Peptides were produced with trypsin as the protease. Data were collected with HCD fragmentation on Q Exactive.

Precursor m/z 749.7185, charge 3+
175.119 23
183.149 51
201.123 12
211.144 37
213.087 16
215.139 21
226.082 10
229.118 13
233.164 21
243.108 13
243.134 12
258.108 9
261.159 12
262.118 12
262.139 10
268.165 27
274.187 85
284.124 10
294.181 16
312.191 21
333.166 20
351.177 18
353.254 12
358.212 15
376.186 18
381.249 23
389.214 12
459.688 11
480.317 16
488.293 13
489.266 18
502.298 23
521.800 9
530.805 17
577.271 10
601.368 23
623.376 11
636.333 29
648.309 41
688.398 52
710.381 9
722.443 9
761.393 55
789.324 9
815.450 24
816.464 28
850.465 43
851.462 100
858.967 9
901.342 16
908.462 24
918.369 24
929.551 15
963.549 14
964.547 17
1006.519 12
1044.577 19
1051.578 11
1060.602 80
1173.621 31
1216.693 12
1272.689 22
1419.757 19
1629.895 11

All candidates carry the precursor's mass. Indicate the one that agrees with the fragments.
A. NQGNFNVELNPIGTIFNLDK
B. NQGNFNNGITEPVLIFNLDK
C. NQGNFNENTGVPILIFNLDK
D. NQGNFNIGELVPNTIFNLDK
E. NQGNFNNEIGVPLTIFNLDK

Answer: E
b and y ions matched to peaks: 5 for A, 5 for B, 6 for C, 5 for D and 11 for E.

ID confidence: 99%
Peaks accounted for:
226.082 b2-NH3
243.108 b2
262.139 y2
294.181 internal PLT-H2O
312.191 internal PLT
489.266 y4
521.800 y9-H2O²⁺
530.805 y9²⁺
636.333 y5
789.324 b7
850.465 y7
901.342 b8-NH3
918.369 b8
963.549 y8
1060.602 y9
1216.693 y11